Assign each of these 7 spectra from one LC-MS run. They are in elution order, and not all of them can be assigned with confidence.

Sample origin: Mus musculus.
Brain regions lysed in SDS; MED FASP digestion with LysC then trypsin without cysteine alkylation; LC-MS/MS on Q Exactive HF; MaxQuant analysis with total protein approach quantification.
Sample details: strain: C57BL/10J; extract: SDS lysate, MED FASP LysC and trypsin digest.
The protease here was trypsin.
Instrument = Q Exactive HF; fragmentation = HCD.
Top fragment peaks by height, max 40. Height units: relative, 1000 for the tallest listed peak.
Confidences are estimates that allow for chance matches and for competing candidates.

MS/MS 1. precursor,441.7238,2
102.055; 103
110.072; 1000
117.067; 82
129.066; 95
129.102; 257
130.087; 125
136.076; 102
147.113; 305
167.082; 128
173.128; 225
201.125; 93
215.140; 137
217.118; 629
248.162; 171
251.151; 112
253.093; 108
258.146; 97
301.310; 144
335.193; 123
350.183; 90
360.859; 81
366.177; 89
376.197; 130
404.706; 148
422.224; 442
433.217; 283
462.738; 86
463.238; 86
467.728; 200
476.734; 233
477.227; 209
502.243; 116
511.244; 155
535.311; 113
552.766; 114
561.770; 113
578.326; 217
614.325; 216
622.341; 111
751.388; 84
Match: none found

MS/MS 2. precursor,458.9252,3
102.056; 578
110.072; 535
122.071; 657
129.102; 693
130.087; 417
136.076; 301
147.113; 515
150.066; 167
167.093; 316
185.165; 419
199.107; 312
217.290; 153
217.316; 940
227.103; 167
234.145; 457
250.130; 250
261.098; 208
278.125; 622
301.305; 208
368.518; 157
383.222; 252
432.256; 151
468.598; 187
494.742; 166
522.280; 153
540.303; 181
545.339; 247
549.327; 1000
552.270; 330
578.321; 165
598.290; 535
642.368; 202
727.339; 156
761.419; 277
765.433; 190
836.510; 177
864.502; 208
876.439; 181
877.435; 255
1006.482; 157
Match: unidentified

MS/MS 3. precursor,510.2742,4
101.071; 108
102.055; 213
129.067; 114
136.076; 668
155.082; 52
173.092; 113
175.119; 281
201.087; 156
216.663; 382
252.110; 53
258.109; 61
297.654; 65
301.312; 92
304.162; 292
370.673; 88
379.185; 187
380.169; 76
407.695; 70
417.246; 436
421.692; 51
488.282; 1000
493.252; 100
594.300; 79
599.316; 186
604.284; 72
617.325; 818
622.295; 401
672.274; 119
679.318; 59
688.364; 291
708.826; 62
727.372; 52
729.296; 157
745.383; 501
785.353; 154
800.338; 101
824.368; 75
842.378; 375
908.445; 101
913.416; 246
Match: no peptide assigned
Some peaks fit a peptide that may have been co-isolated: IGGHGAEYGAEALER (3+), giving y1 175.119, y2 304.162, y3 417.246, y4 488.282, b6 493.252, y5 617.325, b7 622.295, y6 688.364, y7 745.383, b8 785.353, b9 842.378, y8 908.445, b10 913.416

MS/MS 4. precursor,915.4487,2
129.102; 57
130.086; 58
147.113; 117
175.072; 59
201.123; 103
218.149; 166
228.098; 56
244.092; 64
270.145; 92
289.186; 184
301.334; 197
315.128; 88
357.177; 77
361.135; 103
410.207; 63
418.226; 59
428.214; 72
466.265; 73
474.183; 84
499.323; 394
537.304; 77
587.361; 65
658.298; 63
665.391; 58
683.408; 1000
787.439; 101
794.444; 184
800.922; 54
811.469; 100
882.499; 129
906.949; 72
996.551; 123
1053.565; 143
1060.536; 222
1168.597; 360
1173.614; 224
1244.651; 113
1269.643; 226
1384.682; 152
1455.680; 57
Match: unassigned

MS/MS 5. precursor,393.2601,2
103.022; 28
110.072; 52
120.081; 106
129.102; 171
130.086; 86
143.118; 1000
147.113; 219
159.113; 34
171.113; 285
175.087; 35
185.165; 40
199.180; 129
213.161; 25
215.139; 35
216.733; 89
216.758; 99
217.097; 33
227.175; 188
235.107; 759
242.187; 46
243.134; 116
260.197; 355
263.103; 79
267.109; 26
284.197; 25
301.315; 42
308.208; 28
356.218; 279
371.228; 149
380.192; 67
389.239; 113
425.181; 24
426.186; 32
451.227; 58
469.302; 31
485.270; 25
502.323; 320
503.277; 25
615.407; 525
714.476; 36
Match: AVILELK, high
Theoretical neutral mass: 784.5058 Da; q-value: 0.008
Fragment matches:
| m/z | ion |
|---|---|
| 129.102 | y1-18 |
| 130.086 | y1-17 |
| 143.118 | a2 |
| 147.113 | y1 |
| 171.113 | b2 |
| 185.165 | internal VI-28 |
| 199.180 | internal IL-28 |
| 213.161 | internal VI |
| 215.139 | internal LE-28 |
| 227.175 | internal IL |
| 242.187 | y2-18 |
| 243.134 | internal LE |
| 260.197 | y2 |
| 284.197 | b3 |
| 308.208 | y5^2 |
| 356.218 | internal ILE |
| 371.228 | y3-18 |
| 389.239 | y3 |
| 469.302 | internal ILEL |
| 502.323 | y4 |
| 615.407 | y5 |
| 714.476 | y6 |

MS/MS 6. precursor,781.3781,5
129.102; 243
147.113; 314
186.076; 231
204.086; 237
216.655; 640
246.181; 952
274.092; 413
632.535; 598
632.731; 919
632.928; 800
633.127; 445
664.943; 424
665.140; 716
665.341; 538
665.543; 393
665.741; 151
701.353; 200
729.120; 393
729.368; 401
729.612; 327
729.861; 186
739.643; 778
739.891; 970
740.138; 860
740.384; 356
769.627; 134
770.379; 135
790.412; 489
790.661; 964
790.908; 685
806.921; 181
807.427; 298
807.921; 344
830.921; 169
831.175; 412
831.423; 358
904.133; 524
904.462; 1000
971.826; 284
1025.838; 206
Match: unknown

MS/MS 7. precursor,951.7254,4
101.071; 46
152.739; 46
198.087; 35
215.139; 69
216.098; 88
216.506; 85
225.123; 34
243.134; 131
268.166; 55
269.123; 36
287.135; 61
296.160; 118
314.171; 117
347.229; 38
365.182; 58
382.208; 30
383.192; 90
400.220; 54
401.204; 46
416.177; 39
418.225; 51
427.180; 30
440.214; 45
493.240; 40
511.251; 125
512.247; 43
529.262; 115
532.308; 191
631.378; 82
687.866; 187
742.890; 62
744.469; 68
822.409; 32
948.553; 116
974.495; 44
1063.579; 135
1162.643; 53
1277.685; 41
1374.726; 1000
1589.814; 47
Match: no confident match